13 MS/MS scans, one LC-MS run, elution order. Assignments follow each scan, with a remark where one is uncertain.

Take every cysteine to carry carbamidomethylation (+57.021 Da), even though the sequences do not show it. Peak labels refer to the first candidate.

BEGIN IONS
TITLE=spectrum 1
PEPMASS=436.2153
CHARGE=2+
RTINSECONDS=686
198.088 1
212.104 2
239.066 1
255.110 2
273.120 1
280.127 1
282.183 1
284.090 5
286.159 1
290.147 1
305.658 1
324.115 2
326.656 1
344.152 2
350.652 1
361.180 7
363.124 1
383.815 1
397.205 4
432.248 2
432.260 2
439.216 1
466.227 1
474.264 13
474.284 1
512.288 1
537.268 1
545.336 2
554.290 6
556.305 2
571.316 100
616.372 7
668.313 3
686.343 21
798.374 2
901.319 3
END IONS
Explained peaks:
290.147 → y2 +DR
361.180 → y3 +A
474.264 → y4 +L
571.316 → y5 +P
286.159 → y5²⁺
686.343 → y6 +D
344.152 → y3-NH3
554.290 → y5-NH3
284.090 → b3-NH3
273.120 → a3
397.205 → int. DPLA
Plausible peptides:
1. GQDPLADR (99%)
Mods: none | Explained intensity: 78%

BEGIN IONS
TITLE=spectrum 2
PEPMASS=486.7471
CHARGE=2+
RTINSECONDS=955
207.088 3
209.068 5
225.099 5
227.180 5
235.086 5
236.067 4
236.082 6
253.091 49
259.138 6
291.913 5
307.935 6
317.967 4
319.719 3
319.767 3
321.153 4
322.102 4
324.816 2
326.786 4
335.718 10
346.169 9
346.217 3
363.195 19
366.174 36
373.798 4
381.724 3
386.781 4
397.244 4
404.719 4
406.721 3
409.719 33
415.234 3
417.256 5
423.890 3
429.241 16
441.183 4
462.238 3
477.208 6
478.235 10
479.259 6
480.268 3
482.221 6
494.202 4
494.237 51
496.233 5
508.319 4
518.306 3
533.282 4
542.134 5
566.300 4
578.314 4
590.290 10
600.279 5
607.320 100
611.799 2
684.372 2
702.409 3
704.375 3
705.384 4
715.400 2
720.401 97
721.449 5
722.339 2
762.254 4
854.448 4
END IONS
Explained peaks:
363.195 → y3 +STR
494.237 → y4 +M
607.320 → y5 +L
720.401 → y6 +L
253.091 → b2 +DH
366.174 → b3 +L
479.259 → b4 +L
259.138 → y2-NH3
346.169 → y3-NH3
477.208 → y4-NH3
590.290 → y5-NH3
225.099 → a2
478.235 → precursor-NH3²⁺
Plausible peptides:
1. DHLLMSTR (99%)
Mods: none | Explained intensity: 63%

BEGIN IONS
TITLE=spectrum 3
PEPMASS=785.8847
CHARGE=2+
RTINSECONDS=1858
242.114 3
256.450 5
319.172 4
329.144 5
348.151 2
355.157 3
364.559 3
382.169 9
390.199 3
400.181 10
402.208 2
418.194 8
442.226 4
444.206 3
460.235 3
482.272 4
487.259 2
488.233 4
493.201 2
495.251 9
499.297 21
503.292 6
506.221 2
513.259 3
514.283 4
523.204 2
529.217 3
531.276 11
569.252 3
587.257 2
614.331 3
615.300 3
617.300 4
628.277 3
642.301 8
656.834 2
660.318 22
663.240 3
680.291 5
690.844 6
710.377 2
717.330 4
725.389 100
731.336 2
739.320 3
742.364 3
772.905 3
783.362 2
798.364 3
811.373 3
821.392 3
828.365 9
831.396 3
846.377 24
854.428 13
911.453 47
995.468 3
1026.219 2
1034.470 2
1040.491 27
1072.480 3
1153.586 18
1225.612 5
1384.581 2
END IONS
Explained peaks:
499.297 → y4
725.389 → y6 +PE
854.428 → y7 +E
911.453 → y8 +G
1040.491 → y9 +E
1153.586 → y10 +L
418.194 → b5
531.276 → b6 +L
660.318 → b7 +E
717.330 → b8 +G
846.377 → b9 +E
1072.480 → b11 +PE
482.272 → y4-NH3
690.844 → y13-H2O²⁺
242.114 → b3-H2O
329.144 → b4-H2O
400.181 → b5-H2O
513.259 → b6-H2O
642.301 → b7-H2O
828.365 → b9-H2O
390.199 → a5
355.157 → int. EPQ
Plausible peptides:
1. ATSSALEGEPEPQVR (90%)
Mods: none | Explained intensity: 72%

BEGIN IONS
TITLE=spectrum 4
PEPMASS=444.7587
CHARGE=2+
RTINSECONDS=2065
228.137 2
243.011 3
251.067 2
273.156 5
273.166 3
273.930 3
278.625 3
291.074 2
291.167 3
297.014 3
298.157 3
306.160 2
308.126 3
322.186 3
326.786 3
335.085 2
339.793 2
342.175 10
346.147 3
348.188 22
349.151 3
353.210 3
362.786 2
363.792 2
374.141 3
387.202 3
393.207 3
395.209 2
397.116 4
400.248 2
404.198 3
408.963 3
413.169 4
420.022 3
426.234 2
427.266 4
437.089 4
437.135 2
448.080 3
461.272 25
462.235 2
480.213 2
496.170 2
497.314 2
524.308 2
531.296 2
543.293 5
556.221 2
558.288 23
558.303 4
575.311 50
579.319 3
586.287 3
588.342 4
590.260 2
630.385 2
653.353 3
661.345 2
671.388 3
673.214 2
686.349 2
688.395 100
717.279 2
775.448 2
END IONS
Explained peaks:
291.167 → y3 +GSK
348.188 → y4 +G
461.272 → y5 +L
575.311 → y6 +N
688.395 → y7 +I
273.156 → y3-H2O
558.288 → y6-NH3
524.308 → b5-NH3
342.175 → int. NLGG
Plausible peptides:
1. SLINLGGSK (99%)
Mods: none | Explained intensity: 61%

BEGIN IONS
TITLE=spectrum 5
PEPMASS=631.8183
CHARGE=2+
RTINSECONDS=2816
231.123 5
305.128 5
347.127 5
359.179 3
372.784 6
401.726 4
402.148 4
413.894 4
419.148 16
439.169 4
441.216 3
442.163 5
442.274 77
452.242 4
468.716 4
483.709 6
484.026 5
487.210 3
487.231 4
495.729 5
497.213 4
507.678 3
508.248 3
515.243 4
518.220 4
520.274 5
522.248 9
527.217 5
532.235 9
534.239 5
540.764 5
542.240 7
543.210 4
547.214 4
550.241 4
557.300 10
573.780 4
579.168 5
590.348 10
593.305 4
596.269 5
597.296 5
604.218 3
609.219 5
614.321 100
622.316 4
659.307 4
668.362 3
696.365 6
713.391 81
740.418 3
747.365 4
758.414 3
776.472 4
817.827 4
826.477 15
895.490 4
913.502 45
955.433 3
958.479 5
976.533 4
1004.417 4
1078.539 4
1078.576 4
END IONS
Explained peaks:
442.274 → y4
557.300 → y5 +D
614.321 → y6 +G
713.391 → y7 +V
826.477 → y8 +L
913.502 → y9 +S
550.241 → b5
597.296 → y6-NH3
696.365 → y7-NH3
895.490 → y9-H2O
419.148 → b4-H2O
532.235 → b5-H2O
522.248 → a5
Plausible peptides:
1. EGYSLVGDPVAR (99%)
Mods: none | Explained intensity: 63%

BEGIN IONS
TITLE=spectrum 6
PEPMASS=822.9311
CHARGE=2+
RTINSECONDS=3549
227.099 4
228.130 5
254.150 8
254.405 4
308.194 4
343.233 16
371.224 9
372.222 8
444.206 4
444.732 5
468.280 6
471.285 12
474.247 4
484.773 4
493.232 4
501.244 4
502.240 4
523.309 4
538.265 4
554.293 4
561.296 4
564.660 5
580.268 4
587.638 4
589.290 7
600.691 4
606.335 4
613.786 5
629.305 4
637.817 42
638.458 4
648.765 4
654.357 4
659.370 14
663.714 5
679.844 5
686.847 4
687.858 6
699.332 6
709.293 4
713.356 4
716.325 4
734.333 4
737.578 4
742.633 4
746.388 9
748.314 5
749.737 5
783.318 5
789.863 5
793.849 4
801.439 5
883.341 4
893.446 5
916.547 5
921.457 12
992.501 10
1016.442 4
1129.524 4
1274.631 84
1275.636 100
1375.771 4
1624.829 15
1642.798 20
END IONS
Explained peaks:
471.285 → y4
659.370 → y6 +ST
921.457 → y8 +FD
992.501 → y9 +A
589.290 → y11²⁺ +AN
1274.631 → y12 +P
637.817 → y12²⁺
371.224 → b4
468.280 → b5 +P
629.305 → y12-NH3²⁺
254.150 → b3-H2O
343.233 → a4
501.244 → int. PANAF
1275.636 → y12 M+1
Plausible peptides:
1. ISAVPANAFDSTPNLK (90%)
Mods: none | Explained intensity: 57%

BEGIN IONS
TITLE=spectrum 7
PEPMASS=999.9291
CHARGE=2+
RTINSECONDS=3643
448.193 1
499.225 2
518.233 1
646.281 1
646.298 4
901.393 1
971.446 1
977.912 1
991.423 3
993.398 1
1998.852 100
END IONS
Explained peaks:
518.233 → y4
499.225 → b4
646.298 → b5 +F
991.423 → precursor-NH3²⁺
1998.852 → precursor
Plausible peptides:
1. TPYHFPTMEFTENNDR (60%)

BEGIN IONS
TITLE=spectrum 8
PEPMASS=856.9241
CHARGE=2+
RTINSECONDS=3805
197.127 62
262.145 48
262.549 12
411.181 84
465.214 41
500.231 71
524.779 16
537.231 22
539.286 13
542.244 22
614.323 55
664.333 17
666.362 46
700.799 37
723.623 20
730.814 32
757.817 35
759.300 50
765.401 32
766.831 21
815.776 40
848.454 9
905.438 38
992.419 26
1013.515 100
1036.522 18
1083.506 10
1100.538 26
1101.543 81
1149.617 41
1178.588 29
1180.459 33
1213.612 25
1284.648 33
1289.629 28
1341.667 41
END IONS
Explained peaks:
262.145 → y2 +SR
666.362 → y5 +QLY
1013.515 → y8 +TM[Oxidation]V
1100.538 → y9 +S
1213.612 → y10 +L
1284.648 → y11 +A
1341.667 → y12 +G
500.231 → b5
848.454 → y7-CH4SO
1083.506 → y9-NH3
1149.617 → y10-CH4SO
411.181 → b4-H2O
Plausible peptides:
1. ELEGALSTM[Oxidation]VQLYSR (90%)
Mods: oxidation on M9 | Explained intensity: 41%

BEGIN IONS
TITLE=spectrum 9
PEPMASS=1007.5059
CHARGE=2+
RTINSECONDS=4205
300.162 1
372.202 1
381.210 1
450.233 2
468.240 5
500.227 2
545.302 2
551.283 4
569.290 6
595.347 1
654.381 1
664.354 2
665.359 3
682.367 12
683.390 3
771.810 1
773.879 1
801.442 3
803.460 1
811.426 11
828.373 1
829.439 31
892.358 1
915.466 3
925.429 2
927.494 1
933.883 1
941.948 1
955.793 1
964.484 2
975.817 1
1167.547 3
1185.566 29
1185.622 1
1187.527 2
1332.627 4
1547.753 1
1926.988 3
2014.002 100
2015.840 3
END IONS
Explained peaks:
545.302 → y5
1185.566 → y11
1332.627 → y12 +F
773.879 → y14²⁺ +TL
915.466 → y17²⁺ +PSV
1926.988 → y18 +P
468.240 → b5
569.290 → b6 +T
682.367 → b7 +L
829.439 → b8 +F
1167.547 → y11-H2O
450.233 → b5-H2O
551.283 → b6-H2O
664.354 → b7-H2O
811.426 → b8-H2O
654.381 → a7
801.442 → a8
2014.002 → precursor
381.210 → int. PPSV
Plausible peptides:
1. SPPSVTLFPPSTEELNGNK (90%)
Mods: none | Explained intensity: 87%

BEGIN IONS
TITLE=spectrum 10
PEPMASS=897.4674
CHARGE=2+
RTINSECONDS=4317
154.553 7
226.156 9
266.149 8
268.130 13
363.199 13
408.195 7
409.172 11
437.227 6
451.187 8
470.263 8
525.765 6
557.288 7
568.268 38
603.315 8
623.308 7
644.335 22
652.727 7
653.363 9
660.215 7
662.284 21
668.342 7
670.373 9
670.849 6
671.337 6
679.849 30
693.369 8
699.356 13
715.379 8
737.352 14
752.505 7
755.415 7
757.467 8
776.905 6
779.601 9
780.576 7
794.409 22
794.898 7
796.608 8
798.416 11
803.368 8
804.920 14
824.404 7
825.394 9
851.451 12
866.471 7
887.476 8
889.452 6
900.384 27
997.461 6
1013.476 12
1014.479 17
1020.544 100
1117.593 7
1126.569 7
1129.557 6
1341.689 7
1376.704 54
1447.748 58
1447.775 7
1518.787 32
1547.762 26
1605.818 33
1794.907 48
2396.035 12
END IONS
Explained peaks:
887.476 → y10
737.352 → b7
1020.544 → b10 +VAL
1117.593 → b11 +P
1376.704 → b14 +STA
1447.748 → b15 +A
1518.787 → b16 +A
1605.818 → b17 +S
889.452 → b9-H2O
644.335 → b13-H2O²⁺
679.849 → b14-H2O²⁺
715.379 → b15-H2O²⁺
794.409 → b17-H2O²⁺
794.898 → b17-NH3²⁺
Plausible peptides:
1. DISQVGHVALPSTAAASLG (90%)
Mods: none | Explained intensity: 43%

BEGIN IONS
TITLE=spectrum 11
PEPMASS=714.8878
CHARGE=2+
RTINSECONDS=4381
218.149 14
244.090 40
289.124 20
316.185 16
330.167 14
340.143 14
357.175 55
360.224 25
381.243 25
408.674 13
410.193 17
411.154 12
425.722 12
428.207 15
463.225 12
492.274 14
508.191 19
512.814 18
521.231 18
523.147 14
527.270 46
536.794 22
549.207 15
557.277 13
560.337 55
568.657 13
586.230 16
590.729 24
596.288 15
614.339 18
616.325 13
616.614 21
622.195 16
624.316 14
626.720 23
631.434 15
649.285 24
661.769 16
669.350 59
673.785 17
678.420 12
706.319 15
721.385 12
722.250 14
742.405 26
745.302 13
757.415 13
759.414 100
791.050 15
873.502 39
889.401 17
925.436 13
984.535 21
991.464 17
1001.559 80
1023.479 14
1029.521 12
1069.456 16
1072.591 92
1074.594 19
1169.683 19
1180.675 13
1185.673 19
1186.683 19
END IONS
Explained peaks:
218.149 → y2 +AK
360.224 → y4 +AA
560.337 → y6 +SL
316.185 → y7²⁺ +A
873.502 → y9 +LE
1001.559 → y10 +Q
1072.591 → y11 +A
536.794 → y11²⁺
1185.673 → y12 +I
244.090 → b2 +DQ
357.175 → b3 +I
428.207 → b4 +A
669.350 → b6 +QL
614.339 → y7-NH3
742.405 → y8-H2O
984.535 → y10-NH3
492.274 → y10-H2O²⁺
340.143 → b3-NH3
410.193 → b4-H2O
1186.683 → y12 M+1
Plausible peptides:
1. DQIAQLEASLAAAK (99%)
Mods: none | Explained intensity: 45%

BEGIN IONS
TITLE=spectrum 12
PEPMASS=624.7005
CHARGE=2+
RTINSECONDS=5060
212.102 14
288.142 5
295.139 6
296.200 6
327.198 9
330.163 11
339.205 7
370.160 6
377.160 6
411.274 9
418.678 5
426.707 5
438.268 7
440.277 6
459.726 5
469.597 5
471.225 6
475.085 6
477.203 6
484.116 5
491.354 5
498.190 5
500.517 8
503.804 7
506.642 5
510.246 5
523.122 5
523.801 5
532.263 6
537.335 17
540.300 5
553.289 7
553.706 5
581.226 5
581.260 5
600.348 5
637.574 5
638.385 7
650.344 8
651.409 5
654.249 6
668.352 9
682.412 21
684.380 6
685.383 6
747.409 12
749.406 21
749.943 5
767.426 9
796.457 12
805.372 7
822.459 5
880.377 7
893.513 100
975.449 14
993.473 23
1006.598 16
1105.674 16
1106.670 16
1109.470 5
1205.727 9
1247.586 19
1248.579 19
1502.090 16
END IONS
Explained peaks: none
Plausible peptides: no confident match

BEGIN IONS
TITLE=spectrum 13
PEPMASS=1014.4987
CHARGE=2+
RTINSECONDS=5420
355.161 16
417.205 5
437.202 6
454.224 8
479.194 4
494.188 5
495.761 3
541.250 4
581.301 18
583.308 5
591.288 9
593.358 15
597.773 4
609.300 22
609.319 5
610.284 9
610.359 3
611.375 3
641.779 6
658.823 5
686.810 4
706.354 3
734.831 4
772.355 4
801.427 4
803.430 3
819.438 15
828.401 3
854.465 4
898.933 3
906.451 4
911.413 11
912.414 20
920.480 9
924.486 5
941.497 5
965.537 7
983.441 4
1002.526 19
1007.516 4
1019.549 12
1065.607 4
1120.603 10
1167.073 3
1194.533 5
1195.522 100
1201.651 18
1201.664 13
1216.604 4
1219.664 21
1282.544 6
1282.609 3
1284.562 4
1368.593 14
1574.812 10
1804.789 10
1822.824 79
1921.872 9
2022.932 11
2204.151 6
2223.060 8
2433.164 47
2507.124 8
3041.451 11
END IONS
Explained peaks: none
Plausible peptides: no reliable match

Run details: Sample species: Bos taurus. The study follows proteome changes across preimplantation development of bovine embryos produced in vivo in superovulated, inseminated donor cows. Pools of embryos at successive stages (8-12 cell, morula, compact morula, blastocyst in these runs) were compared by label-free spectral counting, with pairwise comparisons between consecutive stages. Peptides were produced with trypsin as the protease. Instrument: timsTOF Pro.